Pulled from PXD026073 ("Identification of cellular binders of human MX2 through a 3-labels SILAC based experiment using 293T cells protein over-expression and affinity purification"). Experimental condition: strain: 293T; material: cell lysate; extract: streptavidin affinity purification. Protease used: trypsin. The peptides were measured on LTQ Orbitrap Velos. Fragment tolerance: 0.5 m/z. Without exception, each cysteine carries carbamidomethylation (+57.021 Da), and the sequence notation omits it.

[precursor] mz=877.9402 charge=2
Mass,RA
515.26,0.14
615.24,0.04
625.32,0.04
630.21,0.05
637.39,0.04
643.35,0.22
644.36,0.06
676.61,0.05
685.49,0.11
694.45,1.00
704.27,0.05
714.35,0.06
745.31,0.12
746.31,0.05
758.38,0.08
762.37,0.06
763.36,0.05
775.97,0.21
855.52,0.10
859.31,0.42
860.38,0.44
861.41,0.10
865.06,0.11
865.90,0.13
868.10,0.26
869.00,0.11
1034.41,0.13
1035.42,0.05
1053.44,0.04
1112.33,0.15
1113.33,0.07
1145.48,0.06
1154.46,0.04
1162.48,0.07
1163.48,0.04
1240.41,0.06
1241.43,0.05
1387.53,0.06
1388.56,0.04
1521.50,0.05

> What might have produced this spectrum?
1. FGYPQQFEDKPALSK (prob. 99%)

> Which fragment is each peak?
- 515.26: y5
- 643.35: y6
- 758.38: y7
- 1034.41: y9
- 1162.48: y10
- 1387.53: y12
- 694.45: y12²⁺
- 775.97: y13²⁺
- 868.10: b7
- 1112.33: b9
- 1240.41: b10
- 1521.50: b13
- 625.32: y6-H2O
- 1145.48: y10-NH3
- 685.49: y12-H2O²⁺
- 704.27: b6-NH3
- 644.36: y6+i
- 1035.42: y9+i
- 1113.33: b9+i
- 1163.48: y10+i
- 1241.43: b10+i
- 1388.56: y12+i

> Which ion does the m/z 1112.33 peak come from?
The signal at m/z 1112.33 corresponds to b9, namely the first 9 residues (FGYPQQFED), charge 1+.

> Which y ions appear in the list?
y5, y6, y7, y9, y10, y12 and y13.